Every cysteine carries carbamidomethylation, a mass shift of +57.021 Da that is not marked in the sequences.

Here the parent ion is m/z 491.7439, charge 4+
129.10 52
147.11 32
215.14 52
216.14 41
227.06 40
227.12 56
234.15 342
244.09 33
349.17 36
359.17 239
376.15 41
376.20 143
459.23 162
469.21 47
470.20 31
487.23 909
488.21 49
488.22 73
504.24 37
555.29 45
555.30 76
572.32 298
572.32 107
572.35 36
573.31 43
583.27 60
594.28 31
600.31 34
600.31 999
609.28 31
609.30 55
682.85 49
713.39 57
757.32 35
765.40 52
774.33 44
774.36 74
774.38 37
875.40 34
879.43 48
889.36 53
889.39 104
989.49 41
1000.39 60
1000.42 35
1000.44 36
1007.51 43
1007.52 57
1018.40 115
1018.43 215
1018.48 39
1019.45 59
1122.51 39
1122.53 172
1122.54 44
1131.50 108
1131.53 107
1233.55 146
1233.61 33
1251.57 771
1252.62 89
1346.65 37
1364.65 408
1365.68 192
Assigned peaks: 487.23 (b4); 1251.57 (y10); 1364.65 (y11); 234.15 (y2); 572.32 (a5); 359.17 (b3); 459.23 (a4); 1233.55 (y10-18); 583.27 (b5-17); 713.39 (b6); 227.12 (b2-17); 129.10 (y1-18); 765.40 (y6); 879.43 (y7); 469.21 (b4-18); 216.14 (y2-18); 989.49 (y8-18); 1122.51 (y9); 504.24 (y8^2+); 1346.65 (y11-18); 349.17 (y3); 600.31 (b5); 244.09 (internal-DQ); 147.11 (y1); 609.28 (y5); 470.20 (b4-17)
ID: SRDQILEDQNRPYDSK
Confidence in the match: 0.99
Other candidates: none in contention
Mass error: +3.5 ppm | Backbone bonds with an ion: 12 of 15 | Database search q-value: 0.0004 | Observed mass: 1962.946 Da | Order taken from the database: S1-D3, P12-Y13

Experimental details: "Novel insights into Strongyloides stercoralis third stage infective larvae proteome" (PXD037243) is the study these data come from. The sample is from Strongyloides stercoralis. The study characterises the proteome of Strongyloides stercoralis infective third-stage larvae (iL3) cultured from the stool of an infected person. Identified proteins were annotated by GO and InterPro terms and screened for low homology and predicted B-cell epitopes to propose serodiagnostic candidates. There is no comparison between conditions. 10,000 iL3 lysed in RapiGest/TEAB with sonication; reduced (TCEP), alkylated (iodoacetamide), trypsin-digested, C18 cleanup. Micro-LC (Halo C18) and nano-LC (PepMap C18) with TripleTOF 5600+ DDA; searched with ProteinPilot/Mascot against S. stercoralis UniProt. The sample: material: infective third-stage larvae (iL3); time: 3 days agar plate culture; extract: RapiGest SF in TEAB lysate, tryptic digest. Digestion protease: trypsin. Mass spectrometer: TripleTOF 5600.